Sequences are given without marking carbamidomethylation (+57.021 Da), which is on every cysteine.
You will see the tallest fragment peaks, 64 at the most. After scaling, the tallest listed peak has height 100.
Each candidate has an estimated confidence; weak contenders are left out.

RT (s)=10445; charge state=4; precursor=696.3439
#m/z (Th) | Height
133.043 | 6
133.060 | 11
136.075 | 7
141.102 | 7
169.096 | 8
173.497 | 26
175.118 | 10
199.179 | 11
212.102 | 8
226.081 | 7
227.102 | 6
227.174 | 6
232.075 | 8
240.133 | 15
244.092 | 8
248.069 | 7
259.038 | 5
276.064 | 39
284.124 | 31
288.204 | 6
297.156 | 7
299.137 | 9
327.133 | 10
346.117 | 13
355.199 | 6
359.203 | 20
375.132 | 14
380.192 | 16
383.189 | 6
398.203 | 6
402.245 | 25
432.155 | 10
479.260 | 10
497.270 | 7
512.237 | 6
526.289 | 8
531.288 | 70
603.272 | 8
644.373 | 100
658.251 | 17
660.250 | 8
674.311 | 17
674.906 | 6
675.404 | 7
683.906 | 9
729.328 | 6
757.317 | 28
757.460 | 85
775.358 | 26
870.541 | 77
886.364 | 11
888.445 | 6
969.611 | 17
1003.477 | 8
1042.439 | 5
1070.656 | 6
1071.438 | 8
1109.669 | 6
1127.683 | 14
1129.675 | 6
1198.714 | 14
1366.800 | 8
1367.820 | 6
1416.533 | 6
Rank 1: DCVGPEVENACANPAAGTVILLENLR (0.99)
Calculated mass: 2781.3426 Da
Cleavages seen: 19 of 25
Protein: Phosphoglycerate kinase 1 (Pgk1, P09411)
Species: Mus musculus
Fragment ions: 133.043 imm. C(cam); 141.102 internal-PA-CO; 169.096 internal-PA; 175.118 y1; 199.179 internal-IL-CO; 212.102 internal-NP; 226.081 internal-EN-H2O; 227.102 internal-PE; 227.174 internal-IL; 232.075 internal-AC; 240.133 internal-PAA; 244.092 internal-EN; 248.069 a2; 276.064 b2; 284.124 internal-GPE; 288.204 y2; 297.156 internal-PAAG; 346.117 internal-NAC; 375.132 b3; 383.189 internal-VGPE; 398.203 internal-PAAGT; 402.245 y3; 432.155 b4; 497.270 internal-PAAGTV; 531.288 y4; 644.373 y5; 658.251 b6; 674.906 y13-H2O++; 675.404 y13-H2O++ M+1; 683.906 y13++; 729.328 a7; 757.317 b7; 757.460 y6; 870.541 y7; 886.364 b8; 969.611 y8; 1070.656 y9; 1071.438 b10; 1109.669 y10-H2O; 1127.683 y10; 1198.714 y11; 1366.800 y13; 1416.533 b13

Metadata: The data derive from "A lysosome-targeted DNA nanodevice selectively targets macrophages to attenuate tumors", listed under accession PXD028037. Sample species: Mus musculus. The digesting enzyme was trypsin. Which instrument and fragmentation? Orbitrap Fusion Lumos and HCD.